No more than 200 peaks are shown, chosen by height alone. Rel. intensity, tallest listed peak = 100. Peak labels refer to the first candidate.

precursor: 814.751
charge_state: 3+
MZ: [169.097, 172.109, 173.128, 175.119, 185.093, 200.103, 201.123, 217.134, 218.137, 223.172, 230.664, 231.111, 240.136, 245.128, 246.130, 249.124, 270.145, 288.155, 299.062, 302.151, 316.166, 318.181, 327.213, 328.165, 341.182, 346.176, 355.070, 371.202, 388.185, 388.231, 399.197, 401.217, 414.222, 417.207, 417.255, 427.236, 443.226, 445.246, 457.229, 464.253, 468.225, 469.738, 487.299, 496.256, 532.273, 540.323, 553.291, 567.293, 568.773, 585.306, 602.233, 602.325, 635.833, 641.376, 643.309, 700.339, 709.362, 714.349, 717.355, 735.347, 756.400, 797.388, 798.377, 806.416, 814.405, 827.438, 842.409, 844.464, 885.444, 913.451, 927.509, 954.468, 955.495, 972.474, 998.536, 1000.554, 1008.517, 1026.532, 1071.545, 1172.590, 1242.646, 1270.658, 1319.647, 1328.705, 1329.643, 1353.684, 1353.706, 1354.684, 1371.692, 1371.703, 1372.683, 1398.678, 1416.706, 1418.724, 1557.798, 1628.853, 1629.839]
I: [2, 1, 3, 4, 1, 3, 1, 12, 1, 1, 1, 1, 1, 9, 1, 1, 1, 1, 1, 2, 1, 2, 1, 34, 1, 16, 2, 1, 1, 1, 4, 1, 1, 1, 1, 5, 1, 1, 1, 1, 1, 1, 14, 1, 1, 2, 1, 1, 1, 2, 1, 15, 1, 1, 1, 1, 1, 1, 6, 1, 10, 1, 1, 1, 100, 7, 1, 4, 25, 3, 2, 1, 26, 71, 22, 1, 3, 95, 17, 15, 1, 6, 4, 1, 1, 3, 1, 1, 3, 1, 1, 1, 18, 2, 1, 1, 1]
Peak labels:
mz,ion
1026.532,b10
972.474,y9
328.165,int PFT-18
955.495,b9
885.444,y8
998.536,a10
1416.706,y13
1071.545,y10
346.176,int PFT
602.325,y5
1172.590,y11
487.299,y4
217.134,int PF-28
756.400,b7
245.128,int PF
827.438,b8
1270.658,b12
717.355,y6
1319.647,y12
399.197,y7-17^2
175.119,y1
1008.517,b10-18
1353.684,b13-18
200.103,int AQ
173.128,int TV-28
1371.692,b13
169.097,int AP
585.306,y5-17
540.323,b5
443.226,y8^2
249.124,int FT
1628.853,b16
414.222,b8^2
388.231,y3
641.376,b6
1557.798,b15
797.388,y7-17
327.213,b3
201.123,int TV
1354.684,b13-18 M+1
445.246,int PFTV
553.291,b11-18^2
270.145,int TVS-18
288.155,int TVS
806.416,b16-17^2
316.166,int APF
218.137,int PF-28 M+1
954.468,y9-18
371.202,y3-17
231.111,int FT-18
469.738,b9-17^2
635.833,b12^2
246.130,int PF M+1
532.273,int PFTVS
172.109,int AQ-28
Best match: IGRVNTDAQAPFTVSAPDDVNVR, 0.99
Elemental formula: C104H168N32O36 | Calculated mass: 2441.2299 Da | Explained intensity: 77% | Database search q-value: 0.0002 | Source protein: Putative streptogramin lyase (NVIE_003330, A0A060HCR5) | Order not shown by the fragments: I1-R3, V4-N5, N21-V22

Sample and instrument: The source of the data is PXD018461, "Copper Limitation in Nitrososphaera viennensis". Source species: Nitrososphaera viennensis EN76. Experimental condition: strain: EN76; material: cells; treatment: copper limitation (TETA chelator); time: 13 days; extract: TRIzol protein extract. Proteolysis was carried out with trypsin. Spectra from Q Exactive Plus. Charge deconvolution was applied to those fragments whose charge was readable.